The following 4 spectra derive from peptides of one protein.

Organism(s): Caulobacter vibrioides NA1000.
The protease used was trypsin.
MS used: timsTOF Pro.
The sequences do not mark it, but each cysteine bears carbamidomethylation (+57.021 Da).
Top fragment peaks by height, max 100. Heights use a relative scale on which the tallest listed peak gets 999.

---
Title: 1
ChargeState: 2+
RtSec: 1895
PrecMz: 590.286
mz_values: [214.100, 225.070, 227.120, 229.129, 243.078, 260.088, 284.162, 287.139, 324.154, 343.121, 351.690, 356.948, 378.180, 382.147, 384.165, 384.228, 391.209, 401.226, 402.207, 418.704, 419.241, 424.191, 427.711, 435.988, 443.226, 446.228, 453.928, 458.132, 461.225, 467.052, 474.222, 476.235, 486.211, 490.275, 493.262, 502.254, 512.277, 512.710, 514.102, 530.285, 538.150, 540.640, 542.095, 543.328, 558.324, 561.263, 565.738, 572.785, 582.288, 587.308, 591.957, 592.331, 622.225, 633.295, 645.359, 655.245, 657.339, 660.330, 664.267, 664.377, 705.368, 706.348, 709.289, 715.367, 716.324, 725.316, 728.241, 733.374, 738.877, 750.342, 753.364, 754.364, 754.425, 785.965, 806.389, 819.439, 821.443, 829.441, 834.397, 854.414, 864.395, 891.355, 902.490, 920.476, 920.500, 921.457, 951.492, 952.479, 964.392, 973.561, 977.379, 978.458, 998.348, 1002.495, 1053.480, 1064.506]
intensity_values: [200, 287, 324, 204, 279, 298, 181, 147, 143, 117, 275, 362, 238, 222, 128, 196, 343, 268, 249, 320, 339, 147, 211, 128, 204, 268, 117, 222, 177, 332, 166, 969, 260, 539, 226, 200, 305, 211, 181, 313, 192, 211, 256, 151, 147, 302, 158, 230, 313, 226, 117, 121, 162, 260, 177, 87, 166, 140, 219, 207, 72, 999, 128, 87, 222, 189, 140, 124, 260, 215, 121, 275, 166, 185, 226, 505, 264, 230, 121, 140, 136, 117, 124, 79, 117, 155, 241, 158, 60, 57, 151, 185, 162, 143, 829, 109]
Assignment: DGSTLDTAPFR
Confidence: 0.99
Ions assigned: 706.348 -> y6, 490.275 -> y4, 819.439 -> y7, 419.241 -> y3, 260.088 -> b3, 446.228 -> a5, 402.207 -> y3-NH3, 474.222 -> b5, 902.490 -> y8-H2O, 343.121 -> b4-H2O, 920.476 -> y8

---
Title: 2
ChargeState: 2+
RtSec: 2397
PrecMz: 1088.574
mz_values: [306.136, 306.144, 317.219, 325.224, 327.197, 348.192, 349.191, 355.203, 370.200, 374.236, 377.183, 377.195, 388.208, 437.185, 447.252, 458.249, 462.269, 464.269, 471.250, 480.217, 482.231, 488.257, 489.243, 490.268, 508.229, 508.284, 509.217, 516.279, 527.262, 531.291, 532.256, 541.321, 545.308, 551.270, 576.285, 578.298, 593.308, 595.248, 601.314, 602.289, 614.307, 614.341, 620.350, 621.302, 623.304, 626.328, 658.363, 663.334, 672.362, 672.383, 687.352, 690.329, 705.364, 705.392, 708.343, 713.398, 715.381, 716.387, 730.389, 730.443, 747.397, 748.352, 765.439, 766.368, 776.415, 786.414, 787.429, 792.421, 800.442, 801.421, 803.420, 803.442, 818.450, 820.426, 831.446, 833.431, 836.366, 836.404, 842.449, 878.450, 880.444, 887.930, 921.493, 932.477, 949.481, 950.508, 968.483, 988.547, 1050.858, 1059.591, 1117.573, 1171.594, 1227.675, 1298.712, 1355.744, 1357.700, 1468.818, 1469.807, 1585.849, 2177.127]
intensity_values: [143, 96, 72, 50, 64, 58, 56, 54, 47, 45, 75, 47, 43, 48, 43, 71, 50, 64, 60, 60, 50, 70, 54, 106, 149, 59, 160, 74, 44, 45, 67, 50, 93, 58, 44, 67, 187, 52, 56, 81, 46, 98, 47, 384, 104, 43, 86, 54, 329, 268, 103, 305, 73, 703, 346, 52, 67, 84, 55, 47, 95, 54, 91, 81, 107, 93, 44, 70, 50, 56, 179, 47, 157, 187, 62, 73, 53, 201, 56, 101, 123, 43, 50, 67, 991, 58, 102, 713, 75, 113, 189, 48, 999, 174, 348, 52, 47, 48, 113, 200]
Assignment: IAYAAMSLGAPAAPVSPQYGLK
Confidence: 0.99
Ions assigned: 1227.675 -> y12, 949.481 -> b10, 988.547 -> y9, 705.392 -> y6, 621.302 -> b6, 1355.744 -> y14, 708.343 -> b7, 690.329 -> b7-H2O, 1117.573 -> b12, 593.308 -> a6, 803.420 -> b8-H2O, 1298.712 -> y13, 1059.591 -> y10, 490.268 -> b5, 878.450 -> b9, 614.341 -> y12++, 306.144 -> internal AYA, 377.183 -> internal AYAA, 317.219 -> y3, 792.421 -> y7, 348.192 -> b3, 462.269 -> y4-H2O, 921.493 -> a10, 437.185 -> internal YAAM, 1468.818 -> y15

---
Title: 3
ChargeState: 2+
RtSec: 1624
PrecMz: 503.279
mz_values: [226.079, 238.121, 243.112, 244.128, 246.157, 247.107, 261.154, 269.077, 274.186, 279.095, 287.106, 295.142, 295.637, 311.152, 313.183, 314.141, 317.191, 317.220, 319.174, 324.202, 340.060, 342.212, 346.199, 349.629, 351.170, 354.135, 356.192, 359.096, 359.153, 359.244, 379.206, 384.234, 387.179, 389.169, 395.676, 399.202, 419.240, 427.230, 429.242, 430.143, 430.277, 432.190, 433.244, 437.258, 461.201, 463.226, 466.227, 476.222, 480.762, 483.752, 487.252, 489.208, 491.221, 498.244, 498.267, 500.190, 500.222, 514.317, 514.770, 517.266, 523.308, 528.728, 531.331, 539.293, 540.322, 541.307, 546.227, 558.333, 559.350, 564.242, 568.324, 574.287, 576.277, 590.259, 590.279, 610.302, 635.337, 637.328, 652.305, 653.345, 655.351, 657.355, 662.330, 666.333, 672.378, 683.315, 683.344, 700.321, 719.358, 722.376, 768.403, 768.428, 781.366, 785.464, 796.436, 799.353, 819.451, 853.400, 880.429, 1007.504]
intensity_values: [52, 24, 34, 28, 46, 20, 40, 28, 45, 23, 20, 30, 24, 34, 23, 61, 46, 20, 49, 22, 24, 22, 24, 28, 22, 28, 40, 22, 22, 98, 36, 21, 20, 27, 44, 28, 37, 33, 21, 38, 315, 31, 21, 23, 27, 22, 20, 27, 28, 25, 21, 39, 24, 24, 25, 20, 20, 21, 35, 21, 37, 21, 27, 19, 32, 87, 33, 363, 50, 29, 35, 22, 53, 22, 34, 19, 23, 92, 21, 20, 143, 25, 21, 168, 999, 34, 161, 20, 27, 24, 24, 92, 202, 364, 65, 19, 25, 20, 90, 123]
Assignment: GYINQALAR
Confidence: 0.99
Ions assigned: 672.378 -> y6, 785.464 -> y7, 558.333 -> y5, 430.277 -> y4, 655.351 -> y6-NH3, 359.244 -> y3, 768.428 -> y7-NH3, 541.307 -> y5-NH3, 576.277 -> b5, 246.157 -> y2, 356.192 -> internal INQ, 427.230 -> internal INQA, 342.212 -> y3-NH3

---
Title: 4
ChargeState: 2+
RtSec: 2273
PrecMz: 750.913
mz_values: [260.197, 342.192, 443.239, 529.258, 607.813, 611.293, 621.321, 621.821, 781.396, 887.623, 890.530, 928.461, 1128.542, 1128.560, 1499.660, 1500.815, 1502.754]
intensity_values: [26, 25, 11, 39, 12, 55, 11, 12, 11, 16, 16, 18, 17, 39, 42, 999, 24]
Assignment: NARPGDVAFEALLK
Confidence: 0.99
Ions assigned: 1500.815 -> precursor, 611.293 -> b6, 529.258 -> b10++, 260.197 -> y2, 342.192 -> b3, 928.461 -> b9, 1128.542 -> b11, 890.530 -> y8, 621.821 -> b12++ isotope, 781.396 -> b8, 621.321 -> b12++

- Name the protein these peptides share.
  Feruloyl-CoA synthetase (CCNA_00395, A0A0H3C4G9).

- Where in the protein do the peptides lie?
  DGSTLDTAPFR (2-12), IAYAAMSLGAPAAPVSPQYGLK (113-134), NARPGDVAFEALLK (180-193), GYINQALAR (566-574).

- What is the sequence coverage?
  Sequence coverage is 9% (56 of 596 residues).